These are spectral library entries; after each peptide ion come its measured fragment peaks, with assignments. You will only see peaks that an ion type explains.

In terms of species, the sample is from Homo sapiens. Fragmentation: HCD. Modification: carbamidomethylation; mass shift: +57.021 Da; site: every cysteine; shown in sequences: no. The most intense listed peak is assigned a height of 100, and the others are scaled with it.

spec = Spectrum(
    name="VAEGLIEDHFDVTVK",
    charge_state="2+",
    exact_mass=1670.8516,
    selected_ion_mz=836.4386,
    ms2=[(1226.583, 23, "b11"), (1202.614, 76, "y10"), (1089.525, 100, "y9"), (960.487, 27, "y8"), (845.463, 28, "y7"), (751.381, 19, "y13++"), (686.866, 24, "y12++"), (601.819, 18, "y10++"), (470.266, 16, "b5"), (446.298, 20, "y4"), (442.268, 27, "a5"), (371.195, 23, "internal AEGL"), (357.180, 14, "b4"), (347.231, 40, "y3"), (300.158, 20, "b3"), (246.182, 18, "y2"), (171.114, 26, "b2"), (147.114, 27, "y1"), (143.119, 10, "a2"), (129.104, 10, "y1-H2O")]
)
Estimated confidence: confident

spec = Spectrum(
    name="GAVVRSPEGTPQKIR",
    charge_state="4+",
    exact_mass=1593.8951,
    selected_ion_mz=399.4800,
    ms2=[(641.409, 100, "y5"), (544.356, 26, "y4"), (489.954, 61, "y13+++ 13C"), (489.620, 40, "y13+++"), (456.931, 52, "y12+++ 13C"), (456.596, 52, "y12+++"), (416.297, 29, "y3"), (391.238, 14, "y7-H2O++"), (321.208, 91, "y5++"), (288.202, 12, "y2"), (175.119, 23, "y1"), (129.066, 26, "b2")]
)
Estimated confidence: confident

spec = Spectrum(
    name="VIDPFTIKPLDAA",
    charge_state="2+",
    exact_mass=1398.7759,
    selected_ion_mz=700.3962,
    ms2=[(1187.639, 54, "y11"), (1072.610, 66, "y10"), (975.558, 11, "y9"), (828.493, 31, "y8"), (727.441, 21, "y7"), (614.354, 31, "y6"), (594.323, 45, "y11++"), (585.315, 11, "y11-H2O++"), (536.810, 98, "y10++"), (527.804, 16, "y10-H2O++"), (486.259, 24, "y5"), (360.156, 12, "internal DPF"), (328.189, 76, "b3"), (245.130, 12, "internal PF"), (213.161, 61, "b2"), (185.166, 100, "a2"), (161.093, 14, "y2"), (120.082, 15, "imm(F)")]
)
Estimated confidence: fairly confident